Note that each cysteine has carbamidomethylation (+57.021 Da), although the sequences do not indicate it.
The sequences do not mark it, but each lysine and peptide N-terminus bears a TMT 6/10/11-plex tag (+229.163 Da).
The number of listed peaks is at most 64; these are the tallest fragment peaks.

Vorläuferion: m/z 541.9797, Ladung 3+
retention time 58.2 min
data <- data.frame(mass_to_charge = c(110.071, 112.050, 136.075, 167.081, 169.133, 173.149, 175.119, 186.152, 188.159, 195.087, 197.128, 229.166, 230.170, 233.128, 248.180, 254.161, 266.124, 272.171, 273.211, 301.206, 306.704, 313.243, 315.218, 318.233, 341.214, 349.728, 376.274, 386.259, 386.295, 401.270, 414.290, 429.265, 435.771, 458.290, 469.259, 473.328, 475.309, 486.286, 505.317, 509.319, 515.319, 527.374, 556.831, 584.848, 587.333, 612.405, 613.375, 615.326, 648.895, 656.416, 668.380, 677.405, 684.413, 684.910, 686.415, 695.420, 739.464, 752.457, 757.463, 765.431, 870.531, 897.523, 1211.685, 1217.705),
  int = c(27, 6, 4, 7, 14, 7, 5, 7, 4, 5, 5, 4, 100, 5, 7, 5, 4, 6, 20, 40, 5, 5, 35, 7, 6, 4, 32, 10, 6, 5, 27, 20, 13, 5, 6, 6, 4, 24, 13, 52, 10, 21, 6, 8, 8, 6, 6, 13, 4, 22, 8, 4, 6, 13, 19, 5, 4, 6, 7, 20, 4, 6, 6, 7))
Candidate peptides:
1. ALLETAS[+79.9663]PRK [0.99]
Mods: phosphorylation on S7; Calculated monoisotopic mass: 1622.9163 Da; Precursor mass error: +0.6 ppm; Matched intensity: 53%; Bond coverage: 7 of 9; Protein: Centromere protein T (CENPT, Q96BT3); Observed mass: 1622.917 Da
Fragment matches: y1 at 376.274, y3^2+ at 315.218, b1 at 301.206, b2 at 414.290, b3 at 527.374, b4 at 656.416, b5 at 757.463, y3-NH3 at 612.405, y3-NH3^2+ at 306.704, y4-H3PO4^2+ at 349.728, y6-H3PO4 at 870.531, y6-H3PO4^2+ at 435.771, y8-H3PO4^2+ at 556.831, y9-H3PO4^2+ at 613.375, b7-H3PO4 at 897.523, a1 at 273.211, a2 at 386.295, p-H3PO4^3+ at 509.319, internal PR at 254.161, cleaved tag at 230.170

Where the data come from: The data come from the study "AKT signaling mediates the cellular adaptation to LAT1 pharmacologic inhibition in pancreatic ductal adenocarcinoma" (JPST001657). Organism(s): Homo sapiens. Proteolysis was carried out with trypsin. The mass spectrometer used for acquisition was Q Exactive.